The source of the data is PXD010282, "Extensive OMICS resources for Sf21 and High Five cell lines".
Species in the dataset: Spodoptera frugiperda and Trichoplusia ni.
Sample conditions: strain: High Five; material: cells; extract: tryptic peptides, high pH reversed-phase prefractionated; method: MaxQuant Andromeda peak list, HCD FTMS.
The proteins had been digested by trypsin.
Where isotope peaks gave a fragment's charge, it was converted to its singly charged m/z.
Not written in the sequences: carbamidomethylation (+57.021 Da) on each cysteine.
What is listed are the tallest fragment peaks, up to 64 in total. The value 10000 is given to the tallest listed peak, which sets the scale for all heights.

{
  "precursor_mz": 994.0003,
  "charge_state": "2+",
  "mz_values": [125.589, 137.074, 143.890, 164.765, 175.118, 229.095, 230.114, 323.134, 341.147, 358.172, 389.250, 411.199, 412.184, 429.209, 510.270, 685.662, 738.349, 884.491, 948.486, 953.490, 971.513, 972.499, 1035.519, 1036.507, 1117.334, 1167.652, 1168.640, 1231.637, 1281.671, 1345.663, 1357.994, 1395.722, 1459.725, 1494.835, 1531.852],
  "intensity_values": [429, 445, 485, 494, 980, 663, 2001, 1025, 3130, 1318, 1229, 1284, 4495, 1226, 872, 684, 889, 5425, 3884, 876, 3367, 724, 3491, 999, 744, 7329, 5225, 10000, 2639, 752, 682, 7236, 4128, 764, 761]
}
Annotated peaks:
  175.118 y(1)
  229.095 int(NN)
  230.114 b(2)
  341.147 b(3)-NH3
  358.172 b(3)
  389.250 y(3)
  411.199 b(4)-H2O
  412.184 b(4)-NH3
  429.209 b(4)
  510.270 b(5)-H2O
  738.349 b(7)-H2O
  948.486 y(8)
  971.513 y(9)-CH4SO
  1035.519 y(9)
  1231.637 y(11)
  1345.663 y(12)
  1395.722 y(13)-CH4SO
  1459.725 y(13)
Peptide: QTQAVNNPVSPM[+15.9949]VTDTIR
ID confidence: confident, 99%
Other contenders: none
PTMs: oxidation on M12
Monoisotopic mass: 1985.9840 Da
Mass error: +1.0 ppm
Cleavages seen: 10 of 17
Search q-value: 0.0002
Protein match: Microtubule-associated protein Jupiter isoform X1 (LOC113499691, A0A7E5W739)
Observed mass: 1985.986 Da